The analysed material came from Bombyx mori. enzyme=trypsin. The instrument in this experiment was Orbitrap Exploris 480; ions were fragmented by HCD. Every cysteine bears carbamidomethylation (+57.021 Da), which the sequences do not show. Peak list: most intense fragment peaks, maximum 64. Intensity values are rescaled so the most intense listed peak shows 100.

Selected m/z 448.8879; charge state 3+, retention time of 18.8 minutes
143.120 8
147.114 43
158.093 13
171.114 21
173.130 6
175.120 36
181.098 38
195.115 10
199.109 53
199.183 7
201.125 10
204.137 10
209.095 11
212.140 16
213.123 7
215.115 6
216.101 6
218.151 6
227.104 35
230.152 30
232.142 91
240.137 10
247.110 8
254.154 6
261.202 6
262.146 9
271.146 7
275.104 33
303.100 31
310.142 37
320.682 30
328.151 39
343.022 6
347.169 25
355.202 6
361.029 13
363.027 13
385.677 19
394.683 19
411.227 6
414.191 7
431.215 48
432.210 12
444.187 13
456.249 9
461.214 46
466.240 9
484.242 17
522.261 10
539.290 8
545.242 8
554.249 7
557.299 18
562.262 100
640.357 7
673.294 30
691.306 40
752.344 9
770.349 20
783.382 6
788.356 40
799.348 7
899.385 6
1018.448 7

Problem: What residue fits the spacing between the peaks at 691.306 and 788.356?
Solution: A residue mass of 97.053, that of proline (P), matches the observed gap of 97.050.

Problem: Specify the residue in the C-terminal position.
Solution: Residue: arginine (R).

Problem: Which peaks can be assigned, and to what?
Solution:
m/z 175.12: y1
m/z 232.14: y2
m/z 347.17: y3
m/z 461.21: y4
m/z 562.26: y5
m/z 691.31: y6
m/z 788.36: y7
m/z 394.68: y7 2+
m/z 1018.45: y9
m/z 230.15: b2
m/z 557.30: b5
m/z 158.09: y1-NH3
m/z 215.12: y2-NH3
m/z 444.19: y4-NH3
m/z 673.29: y6-H2O
m/z 770.35: y7-H2O
m/z 385.68: y7-H2O 2+
m/z 899.39: y8-H2O
m/z 212.14: b2-H2O
m/z 213.12: b2-NH3
m/z 411.23: b4-NH3
m/z 539.29: b5-H2O
m/z 171.11: internal PT-CO
m/z 181.10: internal PT-H2O
m/z 199.11: internal PT
m/z 209.10: internal EP-H2O
m/z 216.10: internal TN
m/z 227.10: internal EP
m/z 310.14: internal PTE-H2O
m/z 328.15: internal PTE
m/z 456.25: internal KPTE
m/z 554.25: internal PTEPE

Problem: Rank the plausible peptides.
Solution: {"TKPTEPETNDGR": "99%"}

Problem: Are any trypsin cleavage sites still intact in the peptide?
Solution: It has none.